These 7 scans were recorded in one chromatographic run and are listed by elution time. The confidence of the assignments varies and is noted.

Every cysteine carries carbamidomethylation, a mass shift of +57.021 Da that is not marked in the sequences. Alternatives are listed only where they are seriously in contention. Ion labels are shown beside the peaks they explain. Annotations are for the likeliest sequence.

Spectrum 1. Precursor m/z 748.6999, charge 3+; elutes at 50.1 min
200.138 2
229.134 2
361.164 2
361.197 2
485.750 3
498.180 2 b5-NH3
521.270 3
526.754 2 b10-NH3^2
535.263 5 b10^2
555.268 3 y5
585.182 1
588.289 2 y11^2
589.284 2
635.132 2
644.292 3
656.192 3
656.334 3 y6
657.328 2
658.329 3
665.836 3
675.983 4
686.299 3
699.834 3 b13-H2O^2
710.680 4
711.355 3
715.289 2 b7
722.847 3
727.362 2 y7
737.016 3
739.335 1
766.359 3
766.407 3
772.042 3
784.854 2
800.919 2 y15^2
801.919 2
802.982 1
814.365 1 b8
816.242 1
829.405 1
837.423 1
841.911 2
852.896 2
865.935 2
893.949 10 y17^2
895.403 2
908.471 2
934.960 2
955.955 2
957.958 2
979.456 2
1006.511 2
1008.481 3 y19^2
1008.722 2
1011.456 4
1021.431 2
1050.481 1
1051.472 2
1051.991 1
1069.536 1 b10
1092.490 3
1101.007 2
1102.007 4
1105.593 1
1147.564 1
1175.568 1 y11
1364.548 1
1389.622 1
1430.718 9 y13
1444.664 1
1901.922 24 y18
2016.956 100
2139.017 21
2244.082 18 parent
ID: N(deam)INDGEAVRVPYSTATGYTSK (70%); or NIN(deam)DGEAVRVPYSTATGYTSK (25%)
The site of the modification is ambiguous.

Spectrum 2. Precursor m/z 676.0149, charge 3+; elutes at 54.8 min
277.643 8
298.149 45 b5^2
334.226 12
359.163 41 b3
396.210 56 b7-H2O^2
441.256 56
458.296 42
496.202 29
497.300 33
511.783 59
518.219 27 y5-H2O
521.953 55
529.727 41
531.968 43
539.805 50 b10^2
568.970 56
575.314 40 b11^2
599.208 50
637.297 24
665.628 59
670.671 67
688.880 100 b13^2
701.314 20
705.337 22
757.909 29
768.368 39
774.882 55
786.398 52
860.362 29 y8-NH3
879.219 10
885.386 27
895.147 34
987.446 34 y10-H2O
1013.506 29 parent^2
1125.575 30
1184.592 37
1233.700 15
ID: RSN(deam)HVTIVLGAINNTQSNS (60%); or other (40%)

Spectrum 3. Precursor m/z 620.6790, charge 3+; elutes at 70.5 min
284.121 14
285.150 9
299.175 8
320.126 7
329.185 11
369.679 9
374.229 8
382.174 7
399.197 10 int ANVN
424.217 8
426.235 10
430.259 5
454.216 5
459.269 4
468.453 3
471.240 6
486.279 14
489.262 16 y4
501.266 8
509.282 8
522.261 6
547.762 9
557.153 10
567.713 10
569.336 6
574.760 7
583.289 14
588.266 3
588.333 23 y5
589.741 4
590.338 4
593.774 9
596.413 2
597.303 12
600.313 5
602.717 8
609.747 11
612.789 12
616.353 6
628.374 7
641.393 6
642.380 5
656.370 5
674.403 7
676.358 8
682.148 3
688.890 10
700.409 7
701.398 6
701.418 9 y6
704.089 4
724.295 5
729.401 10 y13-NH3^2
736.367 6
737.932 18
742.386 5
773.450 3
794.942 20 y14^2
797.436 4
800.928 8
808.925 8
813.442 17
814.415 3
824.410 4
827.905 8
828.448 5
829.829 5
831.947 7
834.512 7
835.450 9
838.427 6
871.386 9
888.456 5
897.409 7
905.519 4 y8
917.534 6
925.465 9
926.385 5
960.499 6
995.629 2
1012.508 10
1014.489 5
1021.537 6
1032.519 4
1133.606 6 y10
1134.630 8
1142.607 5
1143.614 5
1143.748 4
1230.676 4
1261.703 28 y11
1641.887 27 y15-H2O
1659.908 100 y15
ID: SIANVNKLN(deam)GFLVDQVK (95%)

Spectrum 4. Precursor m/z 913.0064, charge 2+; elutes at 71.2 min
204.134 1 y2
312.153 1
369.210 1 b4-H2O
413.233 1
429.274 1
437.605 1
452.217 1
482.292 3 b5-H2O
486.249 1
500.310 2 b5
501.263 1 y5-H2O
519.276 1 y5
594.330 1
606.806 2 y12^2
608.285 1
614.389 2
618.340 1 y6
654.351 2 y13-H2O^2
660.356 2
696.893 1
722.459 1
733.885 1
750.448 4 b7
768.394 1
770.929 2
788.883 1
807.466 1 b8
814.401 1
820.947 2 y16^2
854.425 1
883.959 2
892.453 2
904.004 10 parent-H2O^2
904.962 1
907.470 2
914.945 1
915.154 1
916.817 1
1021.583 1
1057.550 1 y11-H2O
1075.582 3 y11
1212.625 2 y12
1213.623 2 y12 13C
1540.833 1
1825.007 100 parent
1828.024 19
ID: AITTILHGLTGEVTVN(deam)GK (80%); or other (20%)

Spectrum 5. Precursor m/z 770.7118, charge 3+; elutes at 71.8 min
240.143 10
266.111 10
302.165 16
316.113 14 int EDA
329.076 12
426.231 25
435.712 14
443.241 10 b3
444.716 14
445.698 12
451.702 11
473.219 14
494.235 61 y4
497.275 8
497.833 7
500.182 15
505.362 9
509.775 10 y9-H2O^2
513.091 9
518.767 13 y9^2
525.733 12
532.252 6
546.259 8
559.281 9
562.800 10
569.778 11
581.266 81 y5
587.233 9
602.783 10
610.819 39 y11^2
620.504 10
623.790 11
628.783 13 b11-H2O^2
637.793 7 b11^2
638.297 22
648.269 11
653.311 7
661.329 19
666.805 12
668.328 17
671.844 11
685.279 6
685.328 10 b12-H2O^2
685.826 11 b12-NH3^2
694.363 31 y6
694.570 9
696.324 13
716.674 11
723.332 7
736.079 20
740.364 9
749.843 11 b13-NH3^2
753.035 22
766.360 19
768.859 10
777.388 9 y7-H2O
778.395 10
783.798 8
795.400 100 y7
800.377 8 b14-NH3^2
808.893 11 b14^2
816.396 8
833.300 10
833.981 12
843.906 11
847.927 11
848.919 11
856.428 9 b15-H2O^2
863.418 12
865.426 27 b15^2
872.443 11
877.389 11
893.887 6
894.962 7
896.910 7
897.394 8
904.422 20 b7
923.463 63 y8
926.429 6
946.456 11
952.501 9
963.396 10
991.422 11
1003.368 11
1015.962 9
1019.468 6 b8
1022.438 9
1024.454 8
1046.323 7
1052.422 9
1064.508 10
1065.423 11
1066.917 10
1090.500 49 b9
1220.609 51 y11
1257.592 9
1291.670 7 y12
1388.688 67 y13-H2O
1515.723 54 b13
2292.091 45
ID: KQWFGQEDAPSLQTLSFN(deam)GR (90%)

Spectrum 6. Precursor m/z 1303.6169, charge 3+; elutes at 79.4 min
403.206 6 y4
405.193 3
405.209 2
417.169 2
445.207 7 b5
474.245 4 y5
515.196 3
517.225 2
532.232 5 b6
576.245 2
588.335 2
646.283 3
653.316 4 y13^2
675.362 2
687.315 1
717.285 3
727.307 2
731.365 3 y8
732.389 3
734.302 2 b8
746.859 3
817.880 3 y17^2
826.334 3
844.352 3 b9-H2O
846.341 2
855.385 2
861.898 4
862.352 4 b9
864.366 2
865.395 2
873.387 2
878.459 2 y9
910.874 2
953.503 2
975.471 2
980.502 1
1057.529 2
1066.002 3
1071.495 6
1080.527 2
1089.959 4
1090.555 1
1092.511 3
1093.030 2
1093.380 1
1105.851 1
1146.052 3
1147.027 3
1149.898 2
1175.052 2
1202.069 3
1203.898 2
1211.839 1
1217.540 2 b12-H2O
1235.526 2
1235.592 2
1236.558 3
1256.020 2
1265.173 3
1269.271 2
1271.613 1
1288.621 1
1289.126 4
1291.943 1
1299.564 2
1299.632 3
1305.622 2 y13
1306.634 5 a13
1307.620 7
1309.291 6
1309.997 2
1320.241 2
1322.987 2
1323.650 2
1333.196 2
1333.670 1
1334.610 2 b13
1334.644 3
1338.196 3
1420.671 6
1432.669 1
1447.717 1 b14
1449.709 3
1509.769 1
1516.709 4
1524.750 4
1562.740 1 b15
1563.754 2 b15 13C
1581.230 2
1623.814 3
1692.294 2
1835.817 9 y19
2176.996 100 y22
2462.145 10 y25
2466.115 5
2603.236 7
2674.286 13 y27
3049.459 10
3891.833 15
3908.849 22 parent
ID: GNSSVSN(deam)SQPLYVIDGIPMLNSGSGQPNDTFGSLAGGNR (60%); or GNSSVSNSQ(deam)PLYVIDGIPMLNSGSGQPNDTFGSLAGGNR (20%); or other (20%)
The site of the modification is ambiguous.

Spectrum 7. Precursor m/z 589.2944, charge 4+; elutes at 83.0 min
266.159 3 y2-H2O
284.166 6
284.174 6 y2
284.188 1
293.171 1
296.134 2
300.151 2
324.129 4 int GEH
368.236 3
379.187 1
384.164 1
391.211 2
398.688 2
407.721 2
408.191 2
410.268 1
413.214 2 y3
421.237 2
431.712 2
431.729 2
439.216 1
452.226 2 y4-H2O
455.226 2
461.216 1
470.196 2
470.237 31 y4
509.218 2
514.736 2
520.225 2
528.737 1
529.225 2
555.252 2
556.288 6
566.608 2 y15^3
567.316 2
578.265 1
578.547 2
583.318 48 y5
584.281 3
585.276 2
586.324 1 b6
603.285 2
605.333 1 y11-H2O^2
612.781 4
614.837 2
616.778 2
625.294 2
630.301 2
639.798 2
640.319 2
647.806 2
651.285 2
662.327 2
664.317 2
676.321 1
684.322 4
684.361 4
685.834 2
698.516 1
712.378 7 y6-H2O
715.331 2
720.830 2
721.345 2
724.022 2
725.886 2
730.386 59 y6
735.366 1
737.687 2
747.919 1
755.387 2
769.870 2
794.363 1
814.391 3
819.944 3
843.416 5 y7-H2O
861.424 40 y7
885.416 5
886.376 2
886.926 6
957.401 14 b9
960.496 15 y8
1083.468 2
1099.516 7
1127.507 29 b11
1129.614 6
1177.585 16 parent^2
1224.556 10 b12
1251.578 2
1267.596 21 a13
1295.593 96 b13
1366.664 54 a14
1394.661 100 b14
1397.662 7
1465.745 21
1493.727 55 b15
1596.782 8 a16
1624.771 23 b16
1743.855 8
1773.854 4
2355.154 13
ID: SVGQITAFDVAPAVVMFLGEHK with a calcium ion in place of two protons (+37.947 Da); the site is not settled (90%)

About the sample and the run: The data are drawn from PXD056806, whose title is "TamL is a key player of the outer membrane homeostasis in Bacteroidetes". This one is from Flavobacterium johnsoniae. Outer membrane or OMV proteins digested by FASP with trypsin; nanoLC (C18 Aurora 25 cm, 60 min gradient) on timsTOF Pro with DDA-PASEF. Sample conditions: medium: CYE medium. For digestion, trypsin was used. Instrument used: timsTOF Pro.